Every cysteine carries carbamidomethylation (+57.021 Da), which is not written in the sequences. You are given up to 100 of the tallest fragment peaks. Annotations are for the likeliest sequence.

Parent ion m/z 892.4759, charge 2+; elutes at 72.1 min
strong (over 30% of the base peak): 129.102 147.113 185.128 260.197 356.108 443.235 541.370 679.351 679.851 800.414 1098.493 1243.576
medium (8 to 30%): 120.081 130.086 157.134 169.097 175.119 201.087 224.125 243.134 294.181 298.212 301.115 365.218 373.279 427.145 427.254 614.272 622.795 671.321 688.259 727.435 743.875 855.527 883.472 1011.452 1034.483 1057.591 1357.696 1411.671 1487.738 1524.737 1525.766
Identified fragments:
| m/z | ion |
|---|---|
| 147.113 | y1 +K |
| 260.197 | y2 +L |
| 373.279 | y3 +I |
| 541.370 | y5 +PA |
| 727.435 | y7 +GE |
| 855.527 | y8 +K |
| 1057.591 | y10 +SD |
| 1357.696 | y13 +GDQ |
| 679.351 | y13^2+ |
| 743.875 | y14^2+ +E |
| 800.414 | y15^2+ +L |
| 185.128 | b2 +LA |
| 298.212 | b3 +L |
| 427.254 | b4 +E |
| 1243.576 | b12 |
| 1411.671 | b14 +PA |
| 1524.737 | b15 +I |
| 129.102 | y1-H2O |
| 130.086 | y1-NH3 |
| 157.134 | a2 |
| 883.472 | precursor-H2O^2+ |
| 169.097 | PA internal |
| 243.134 | LE internal |
| 301.115 | GDQ internal |
| 679.851 | y13^2+ isotope |
Interpretation: LALEGDQSDKGEPAILK, almost certain
Intensity explained: 69%
Observed mass: 1782.937 Da
Residues the ladder does not order: L1-A2, G5-Q7, S8-D9, G11-E12, P13-A14

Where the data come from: Proteins were cut into peptides with trypsin. The instrument used was Q Exactive HF.